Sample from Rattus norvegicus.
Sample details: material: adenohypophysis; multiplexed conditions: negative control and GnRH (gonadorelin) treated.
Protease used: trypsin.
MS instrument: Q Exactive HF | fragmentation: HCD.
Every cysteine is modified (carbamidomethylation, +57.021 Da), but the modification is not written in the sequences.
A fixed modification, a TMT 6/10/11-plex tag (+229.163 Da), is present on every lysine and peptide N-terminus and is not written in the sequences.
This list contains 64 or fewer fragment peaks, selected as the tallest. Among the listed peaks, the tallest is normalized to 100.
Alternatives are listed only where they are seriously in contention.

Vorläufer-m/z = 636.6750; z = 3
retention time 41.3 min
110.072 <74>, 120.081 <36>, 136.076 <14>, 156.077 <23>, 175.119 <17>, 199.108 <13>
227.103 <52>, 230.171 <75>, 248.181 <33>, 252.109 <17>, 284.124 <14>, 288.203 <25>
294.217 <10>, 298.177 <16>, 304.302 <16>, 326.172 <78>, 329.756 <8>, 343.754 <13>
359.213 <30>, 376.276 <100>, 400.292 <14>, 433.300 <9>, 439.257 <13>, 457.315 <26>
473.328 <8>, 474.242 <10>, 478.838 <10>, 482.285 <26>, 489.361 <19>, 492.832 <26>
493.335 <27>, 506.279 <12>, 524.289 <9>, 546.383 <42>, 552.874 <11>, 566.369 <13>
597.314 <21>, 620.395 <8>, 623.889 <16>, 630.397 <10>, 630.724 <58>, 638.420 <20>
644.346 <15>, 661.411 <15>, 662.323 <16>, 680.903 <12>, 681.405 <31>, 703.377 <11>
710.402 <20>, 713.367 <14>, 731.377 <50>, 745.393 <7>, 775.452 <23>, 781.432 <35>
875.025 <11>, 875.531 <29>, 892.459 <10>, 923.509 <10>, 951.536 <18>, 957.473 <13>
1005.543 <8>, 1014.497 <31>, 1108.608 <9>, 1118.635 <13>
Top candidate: Q(+0.98)DLGSPEGIALDHLGR [99%]
Mods: deamidation on Q1 | Calculated monoisotopic mass: 1906.9951 Da | Error: +4.2 ppm | Share of listed intensity explained: 32% | From protein: Nidogen 1 (Nid1, F1LM84) | Position in protein: 1017-1032 | Species: Rattus norvegicus | Precursor neutral mass: 1907.003 Da
Peak labels:
110.072 <74> "immonium H", 120.081 <36> "?", 136.076 <14> "?", 156.077 <23> "?", 175.119 <17> "y1", 199.108 <13> "?"
227.103 <52> "?", 230.171 <75> "tag ion", 248.181 <33> "?", 252.109 <17> "?", 284.124 <14> "internal PEG", 288.203 <25> "?"
294.217 <10> "?", 298.177 <16> "?", 304.302 <16> "?", 326.172 <78> "?", 329.756 <8> "?", 343.754 <13> "?"
359.213 <30> "b1", 376.276 <100> "?", 400.292 <14> "?", 433.300 <9> "?", 439.257 <13> "?", 457.315 <26> "?"
473.328 <8> "?", 474.242 <10> "b2", 478.838 <10> "?", 482.285 <26> "y4", 489.361 <19> "?", 492.832 <26> "?"
493.335 <27> "?", 506.279 <12> "?", 524.289 <9> "?", 546.383 <42> "?", 552.874 <11> "?", 566.369 <13> "?"
597.314 <21> "y5", 620.395 <8> "?", 623.889 <16> "?", 630.397 <10> "?", 630.724 <58> "?", 638.420 <20> "?"
644.346 <15> "b4", 661.411 <15> "?", 662.323 <16> "?", 680.903 <12> "?", 681.405 <31> "?", 703.377 <11> "?"
710.402 <20> "y6", 713.367 <14> "b5-H2O", 731.377 <50> "b5", 745.393 <7> "?", 775.452 <23> "?", 781.432 <35> "y7"
875.025 <11> "?", 875.531 <29> "?", 892.459 <10> "?", 923.509 <10> "?", 951.536 <18> "y9", 957.473 <13> "b7"
1005.543 <8> "?", 1014.497 <31> "b8", 1108.608 <9> "?", 1118.635 <13> "?"